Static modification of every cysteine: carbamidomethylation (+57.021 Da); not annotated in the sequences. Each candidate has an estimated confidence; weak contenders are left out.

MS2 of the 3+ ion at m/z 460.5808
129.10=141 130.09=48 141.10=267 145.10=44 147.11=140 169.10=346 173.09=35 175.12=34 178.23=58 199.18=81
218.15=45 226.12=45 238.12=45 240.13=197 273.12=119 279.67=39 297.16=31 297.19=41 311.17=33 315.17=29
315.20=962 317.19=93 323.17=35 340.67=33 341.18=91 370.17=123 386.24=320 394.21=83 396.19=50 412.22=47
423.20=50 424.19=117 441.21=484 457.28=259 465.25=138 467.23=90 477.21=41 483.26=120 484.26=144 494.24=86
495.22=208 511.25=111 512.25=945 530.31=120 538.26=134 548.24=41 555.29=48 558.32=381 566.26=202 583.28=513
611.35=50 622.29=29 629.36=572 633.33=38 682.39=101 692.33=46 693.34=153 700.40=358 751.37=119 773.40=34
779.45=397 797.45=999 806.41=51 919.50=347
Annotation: 129.10 (y(1)-18), 130.09 (y(1)-17), 141.10 (a(2)), 145.10 (AT-28 internal), 147.11 (y(1)), 169.10 (b(2)), 173.09 (AT internal), 218.15 (y(2)), 240.13 (b(3)), 273.12 (ASN internal), 279.67 (y(6)^2), 297.19 (y(3)-18), 311.17 (AAPA internal), 315.17 (AATA internal), 315.20 (y(3)), 370.17 (PASN internal), 386.24 (y(4)), 412.22 (PAATA internal), 423.20 (b(5)-18), 424.19 (b(5)-17), 441.21 (b(5)), 457.28 (y(5)), 483.26 (PAATAA internal), 494.24 (b(6)-18), 495.22 (b(6)-17), 512.25 (b(6)), 555.29 (a(7)), 558.32 (y(6)), 566.26 (b(7)-17), 583.28 (b(7)), 611.35 (y(7)-18), 629.36 (y(7)), 682.39 (y(8)-18), 700.40 (y(8)), 751.37 (b(9)), 779.45 (y(9)-18), 797.45 (y(9))
Leading candidate: APASNAAPAATAAPAK
Conf.: 99%
Alternatives: none
Modified residues: none
Precursor error: +0.1 ppm
Intensity explained: 80%
Backbone bonds with an ion: 13 of 15
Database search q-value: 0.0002
Source protein: Probable elongation factor 1-delta isoform X1 (LOC113496314, A0A7E5VSF0)
Species: Trichoplusia ni
Neutral mass: 1378.721 Da
Order taken from the database: A1-P2, S4-N5

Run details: Species in the dataset: Spodoptera frugiperda and Trichoplusia ni. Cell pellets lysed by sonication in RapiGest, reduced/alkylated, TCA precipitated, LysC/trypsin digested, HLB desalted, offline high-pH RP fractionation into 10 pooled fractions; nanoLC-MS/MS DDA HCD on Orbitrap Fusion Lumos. Recorded for this sample: strain: High Five; material: cells; extract: tryptic peptides, high pH reversed-phase prefractionated; method: MaxQuant Andromeda peak list, HCD FTMS. Peptides were produced with trypsin as the protease. Processing: isotope clusters collapsed and converted to charge 1; other peaks left as measured.